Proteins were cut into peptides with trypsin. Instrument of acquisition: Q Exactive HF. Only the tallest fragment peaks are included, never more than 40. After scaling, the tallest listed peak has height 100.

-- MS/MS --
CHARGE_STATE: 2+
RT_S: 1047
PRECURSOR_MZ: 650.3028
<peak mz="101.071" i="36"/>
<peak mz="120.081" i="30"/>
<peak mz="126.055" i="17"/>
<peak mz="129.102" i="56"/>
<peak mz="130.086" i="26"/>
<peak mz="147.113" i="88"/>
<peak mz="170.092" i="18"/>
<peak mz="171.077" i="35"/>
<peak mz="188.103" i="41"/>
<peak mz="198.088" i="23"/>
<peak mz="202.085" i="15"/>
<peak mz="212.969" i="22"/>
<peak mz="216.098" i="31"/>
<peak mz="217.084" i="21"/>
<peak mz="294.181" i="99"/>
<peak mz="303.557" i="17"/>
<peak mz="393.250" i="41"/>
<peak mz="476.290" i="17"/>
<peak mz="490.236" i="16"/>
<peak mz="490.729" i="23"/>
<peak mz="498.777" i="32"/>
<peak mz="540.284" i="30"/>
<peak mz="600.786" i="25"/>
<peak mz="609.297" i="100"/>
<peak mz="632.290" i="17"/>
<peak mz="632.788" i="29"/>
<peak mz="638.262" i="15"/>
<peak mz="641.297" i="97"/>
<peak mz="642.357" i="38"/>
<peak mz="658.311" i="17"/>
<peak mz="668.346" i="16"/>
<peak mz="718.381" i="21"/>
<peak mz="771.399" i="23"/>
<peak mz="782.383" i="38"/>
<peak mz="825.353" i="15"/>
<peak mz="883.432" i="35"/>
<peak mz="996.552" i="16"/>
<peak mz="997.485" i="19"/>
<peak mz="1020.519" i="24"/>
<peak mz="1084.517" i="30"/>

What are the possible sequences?
#1 QSSNTNQM(+15.99)VFK 99%

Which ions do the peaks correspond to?
101.07: a1, 120.08: F immonium, 129.10: y1-H2O, 130.09: y1-NH3, 147.11: y1, 188.10: a2, 198.09: b2-H2O, 216.10: b2, 294.18: y2, 393.25: y3, 476.29: y4-CH4SO, 490.24: y8-H2O²⁺, 490.73: y8-NH3²⁺, 540.28: y4, 641.30: p-H2O²⁺, 668.35: y5, 782.38: y6, 883.43: y7, 997.49: y8, 1020.52: y9-CH4SO, 1084.52: y9

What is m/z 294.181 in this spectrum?
The signal at m/z 294.181 is annotated y2: the last 2 residues (FK), charge 1+.